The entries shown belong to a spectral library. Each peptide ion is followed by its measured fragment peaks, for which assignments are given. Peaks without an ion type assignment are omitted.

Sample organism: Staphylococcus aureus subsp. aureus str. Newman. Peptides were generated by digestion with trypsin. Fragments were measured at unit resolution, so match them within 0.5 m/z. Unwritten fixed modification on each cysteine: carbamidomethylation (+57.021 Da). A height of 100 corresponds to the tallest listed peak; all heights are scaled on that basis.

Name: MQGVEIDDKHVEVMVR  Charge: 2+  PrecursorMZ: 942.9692
399.3 -> I=7 (b4-NH3) / 405.3 -> I=15 (y3) / 504.4 -> I=17 (y4) / 527.3 -> I=7 (b5-H2O) / 633.4 -> I=30 (y5)
634.4 -> I=8 (y5 M+1) / 732.4 -> I=31 (y6) / 733.5 -> I=11 (y6 M+1) / 735.7 -> I=14 (y12++) / 773.4 -> I=11 (b7)
785.2 -> I=11 (y13++) / 804.6 -> I=14 (y14-H2O++) / 813.7 -> I=62 (y14++) / 869.5 -> I=100 (y7) / 870.5 -> I=36 (y7 M+1)
877.8 -> I=13 (y15++) / 888.4 -> I=23 (b8) / 934.2 -> I=30 (precursor-H2O++) / 997.6 -> I=63 (y8) / 998.6 -> I=35 (y8 M+1)
1112.7 -> I=49 (y9) / 1113.6 -> I=23 (y9 M+1) / 1135.7 -> I=12 (b10-H2O) / 1227.7 -> I=60 (y10) / 1228.7 -> I=46 (y10 M+1)
1322.9 -> I=7 (y11-H2O) / 1340.8 -> I=31 (y11) / 1341.8 -> I=26 (y11 M+1) / 1381.8 -> I=9 (b12) / 1451.8 -> I=11 (y12-H2O)
1469.9 -> I=28 (y12) / 1470.9 -> I=19 (y12 M+1) / 1480.8 -> I=8 (b13) / 1481.9 -> I=7 (b13 M+1) / 1625.9 -> I=12 (y14)
1627.1 -> I=13 (y14 M+1) / 1710.9 -> I=7 (b15)
Match probability: 99%

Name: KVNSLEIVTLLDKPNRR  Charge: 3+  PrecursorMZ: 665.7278
335.7 -> I=19 (y5++) / 784.0 -> I=8 (y13++) / 827.8 -> I=15 (y14++) / 876.3 -> I=16 (y15-NH3++) / 884.8 -> I=100 (y15++)
934.3 -> I=69 (y16++) / 1325.9 -> I=6 (b12) / 1326.8 -> I=4 (b12 M+1)
Match probability: 99%